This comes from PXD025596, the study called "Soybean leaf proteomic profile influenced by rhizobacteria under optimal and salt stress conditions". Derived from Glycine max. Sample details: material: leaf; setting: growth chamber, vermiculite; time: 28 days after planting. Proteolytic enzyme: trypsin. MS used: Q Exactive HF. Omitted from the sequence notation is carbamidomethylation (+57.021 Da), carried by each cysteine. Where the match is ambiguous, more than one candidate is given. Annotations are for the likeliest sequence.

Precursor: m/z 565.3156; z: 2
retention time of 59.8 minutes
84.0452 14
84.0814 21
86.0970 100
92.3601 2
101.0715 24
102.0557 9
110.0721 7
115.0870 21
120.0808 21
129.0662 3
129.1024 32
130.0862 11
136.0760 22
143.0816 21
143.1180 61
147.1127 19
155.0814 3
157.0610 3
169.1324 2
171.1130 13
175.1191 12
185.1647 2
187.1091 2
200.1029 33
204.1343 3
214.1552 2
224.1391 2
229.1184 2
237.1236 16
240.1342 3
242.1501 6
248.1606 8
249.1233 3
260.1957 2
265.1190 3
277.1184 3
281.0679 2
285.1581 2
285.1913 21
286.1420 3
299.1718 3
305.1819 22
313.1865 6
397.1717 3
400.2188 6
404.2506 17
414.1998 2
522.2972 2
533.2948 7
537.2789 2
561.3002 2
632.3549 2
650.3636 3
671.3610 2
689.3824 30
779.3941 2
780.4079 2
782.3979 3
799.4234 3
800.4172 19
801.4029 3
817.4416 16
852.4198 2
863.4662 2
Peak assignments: 86.0970: Imm-L/I, 143.1180: internal GI-CO, 200.1029: b3, 129.1024: y1-H2O, 689.3824: y7, 101.0715: Imm-Q, 305.1819: y3, 285.1913: a4, 143.0816: b2, 115.0870: a2, 84.0814: Imm-K-NH3, 147.1127: y1, 800.4172: y8-NH3, 404.2506: y4, 817.4416: y8, 84.0452: Imm-E-H2O, 171.1130: internal GI, 130.0862: y1-NH3, 102.0557: Imm-E, 248.1606: y2, 533.2948: y5, 313.1865: b4, 242.1501: internal IQ, 400.2188: y8-H2O++, 129.0662: internal AG, 799.4234: y8-H2O, 299.1718: internal GIQ, 286.1420: internal GVE, 229.1184: internal VE, 285.1581: internal QGV, 414.1998: internal QGVE, 632.3549: y6, 214.1552: internal IQ-CO
Rank 1: AAGIQGVEVGTK
Assignment confidence: secure
Lower-ranked matches: none found
Modifications: none
Error: +2.4 ppm
Explained intensity: 79%
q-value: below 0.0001
Precursor neutral mass: 1128.617 Da